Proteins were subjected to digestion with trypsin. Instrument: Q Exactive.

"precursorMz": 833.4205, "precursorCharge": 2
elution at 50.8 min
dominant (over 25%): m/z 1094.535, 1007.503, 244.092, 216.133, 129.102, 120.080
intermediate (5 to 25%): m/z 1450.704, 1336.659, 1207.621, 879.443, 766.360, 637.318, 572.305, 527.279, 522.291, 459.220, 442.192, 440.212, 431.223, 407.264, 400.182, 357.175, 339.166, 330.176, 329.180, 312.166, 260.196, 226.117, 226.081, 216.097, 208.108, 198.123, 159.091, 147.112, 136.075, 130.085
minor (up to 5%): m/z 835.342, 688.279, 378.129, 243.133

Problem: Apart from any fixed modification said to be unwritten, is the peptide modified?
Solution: No reportable modification.

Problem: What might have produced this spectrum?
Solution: SKNEISGALEDDFLK
Reliability: confident, 99%

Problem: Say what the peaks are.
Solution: {"120.08": "imm F", "129.10": "y_1-18", "130.09": "y_1-17", "147.11": "y_1", "198.12": "b_2-18", "216.10": "internal SGA", "216.13": "b_2", "226.08": "internal NE-18", "243.13": "internal EI", "244.09": "internal NE", "260.20": "y_2", "312.17": "b_3-18", "329.18": "internal ISGA", "330.18": "b_3", "339.17": "internal NEI-18", "357.18": "internal NEI", "378.13": "internal DDF", "407.26": "y_3", "431.22": "y_7-18^2", "442.19": "b_4-17", "459.22": "b_4", "522.29": "y_4", "572.31": "b_5", "637.32": "y_5", "766.36": "y_6", "879.44": "y_7", "1007.50": "y_9", "1094.54": "y_10", "1207.62": "y_11", "1336.66": "y_12", "1450.70": "y_13"}

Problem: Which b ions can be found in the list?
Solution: b2, b3, b4 and b5.